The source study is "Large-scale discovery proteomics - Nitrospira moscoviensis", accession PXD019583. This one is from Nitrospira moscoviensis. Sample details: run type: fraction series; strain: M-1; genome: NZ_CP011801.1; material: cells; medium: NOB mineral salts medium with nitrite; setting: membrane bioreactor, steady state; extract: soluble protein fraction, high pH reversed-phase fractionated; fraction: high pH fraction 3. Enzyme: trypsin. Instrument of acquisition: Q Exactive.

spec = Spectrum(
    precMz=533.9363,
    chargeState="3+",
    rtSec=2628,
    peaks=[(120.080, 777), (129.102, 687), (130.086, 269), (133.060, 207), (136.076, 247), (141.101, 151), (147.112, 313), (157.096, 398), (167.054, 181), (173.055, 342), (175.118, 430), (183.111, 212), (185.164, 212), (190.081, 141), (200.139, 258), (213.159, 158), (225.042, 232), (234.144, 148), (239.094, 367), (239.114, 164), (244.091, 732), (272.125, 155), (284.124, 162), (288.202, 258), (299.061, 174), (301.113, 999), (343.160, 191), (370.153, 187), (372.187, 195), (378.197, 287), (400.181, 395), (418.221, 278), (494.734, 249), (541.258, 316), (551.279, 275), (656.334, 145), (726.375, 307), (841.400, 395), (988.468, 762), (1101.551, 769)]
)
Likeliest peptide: VGDQVLFDK[+57.0215]YSGSK (fairly confident, 90%)
Molecular formula: C71H110N18O24 | Mass error: -4.3 ppm | Bonds covered: 11 of 13 | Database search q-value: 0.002 | From protein: Co-chaperonin GroES (groS, A0A0K2GAU8) | Precursor neutral mass: 1598.787 Da | Order taken from the database: V1-G2, S11-G12
Fragment assignments:
ion	m/z
y1	147.11
y2	234.14
y4	378.20
y5	541.26
y6	726.38
y7	841.40
y8	988.47
y8++	494.73
y9	1101.55
y9++	551.28
b2	157.10
b3	272.13
b4	400.18
y1-NH3	130.09
y11-NH3++	656.33
a2	129.10
a4	372.19
int. GD	173.06
int. VL-CO	185.16
int. VL	213.16
int. DQ	244.09
int. GDQ	301.11
int. DQV	343.16
imm. F	120.08
imm. Y	136.08